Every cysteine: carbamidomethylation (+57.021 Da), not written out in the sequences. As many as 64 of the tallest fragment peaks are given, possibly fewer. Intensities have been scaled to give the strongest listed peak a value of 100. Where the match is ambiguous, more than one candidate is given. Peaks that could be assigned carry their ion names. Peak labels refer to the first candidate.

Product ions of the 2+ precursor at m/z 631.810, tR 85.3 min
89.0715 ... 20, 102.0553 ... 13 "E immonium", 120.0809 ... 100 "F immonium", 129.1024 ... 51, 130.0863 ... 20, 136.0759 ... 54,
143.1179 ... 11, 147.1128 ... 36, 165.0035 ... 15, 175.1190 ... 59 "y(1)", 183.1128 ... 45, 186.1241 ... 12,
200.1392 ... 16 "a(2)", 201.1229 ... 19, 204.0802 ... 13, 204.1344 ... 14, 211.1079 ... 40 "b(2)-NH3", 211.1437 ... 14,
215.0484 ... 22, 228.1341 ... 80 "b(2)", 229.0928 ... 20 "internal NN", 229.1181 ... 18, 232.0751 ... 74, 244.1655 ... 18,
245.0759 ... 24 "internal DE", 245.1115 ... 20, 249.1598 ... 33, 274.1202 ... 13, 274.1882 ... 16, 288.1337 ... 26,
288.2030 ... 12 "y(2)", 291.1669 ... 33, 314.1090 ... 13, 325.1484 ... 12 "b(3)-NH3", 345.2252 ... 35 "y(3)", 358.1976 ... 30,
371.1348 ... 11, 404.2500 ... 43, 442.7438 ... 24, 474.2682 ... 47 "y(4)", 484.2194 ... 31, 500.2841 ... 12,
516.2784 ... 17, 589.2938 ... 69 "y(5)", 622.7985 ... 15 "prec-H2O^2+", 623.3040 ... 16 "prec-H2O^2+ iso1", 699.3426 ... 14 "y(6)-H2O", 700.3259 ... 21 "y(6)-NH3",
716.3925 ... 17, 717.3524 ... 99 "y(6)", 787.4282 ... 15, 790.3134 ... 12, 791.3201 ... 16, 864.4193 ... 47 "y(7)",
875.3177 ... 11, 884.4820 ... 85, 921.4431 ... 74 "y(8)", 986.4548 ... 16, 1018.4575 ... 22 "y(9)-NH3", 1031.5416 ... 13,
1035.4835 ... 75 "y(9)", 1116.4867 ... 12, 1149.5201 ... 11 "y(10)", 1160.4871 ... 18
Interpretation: LNNGFQDEGLR (confidence 0.99)
PTMs: none
Elemental formula: C53H83N17O19
Monoisotopic mass: 1261.6051 Da
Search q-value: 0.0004
Measured neutral mass: 1261.605 Da

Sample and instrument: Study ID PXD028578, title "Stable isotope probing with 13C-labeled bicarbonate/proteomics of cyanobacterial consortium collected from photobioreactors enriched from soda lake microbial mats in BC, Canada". Organism: Phormidium sp. OSCR. The sample: material: cell pellet; treatment: 13C-bicarbonate (2% 13C); setting: stirred photobioreactor, 16:8 h light:dark. The protease here was trypsin. The measurements used Q Exactive as the mass spectrometer and HCD for fragmentation.